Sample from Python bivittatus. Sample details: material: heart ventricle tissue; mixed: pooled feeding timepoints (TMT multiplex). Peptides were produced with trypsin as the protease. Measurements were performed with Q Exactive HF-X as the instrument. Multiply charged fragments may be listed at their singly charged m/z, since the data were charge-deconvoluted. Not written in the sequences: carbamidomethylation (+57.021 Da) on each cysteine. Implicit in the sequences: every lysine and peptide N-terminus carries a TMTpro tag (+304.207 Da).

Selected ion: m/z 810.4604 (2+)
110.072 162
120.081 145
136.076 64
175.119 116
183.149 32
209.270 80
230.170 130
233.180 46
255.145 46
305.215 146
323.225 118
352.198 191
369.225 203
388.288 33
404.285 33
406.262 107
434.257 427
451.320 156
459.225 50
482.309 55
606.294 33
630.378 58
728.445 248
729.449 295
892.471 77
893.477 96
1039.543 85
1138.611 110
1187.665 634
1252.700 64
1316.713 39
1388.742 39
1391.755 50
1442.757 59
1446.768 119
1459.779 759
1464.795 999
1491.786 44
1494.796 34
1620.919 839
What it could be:
  EPVFDFVLPPR: secure
Calculated mass: 1618.9044 Da | Error: +1.2 ppm | Matched intensity: 30% | Bond coverage: 7 of 10 | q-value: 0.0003 | Protein: Large ribosomal subunit protein mL38 (MRPL38, A0A9F2R6D7) | Measured neutral mass: 1618.906 Da | Order not fixed by the main ion series: P2-V3, F4-D5
Peak identities: 434.257 -> b1; 728.445 -> y6; 369.225 -> y3; 352.198 -> y3-NH3; 305.215 -> tag ion; 120.081 -> imm. F; 175.119 -> y1; 1138.611 -> b7; 406.262 -> a1; 1039.543 -> b6; 892.471 -> b5; 630.378 -> b3; 482.309 -> y4; 459.225 -> int PVFD; 255.145 -> y2-NH3; 606.294 -> int PVFDF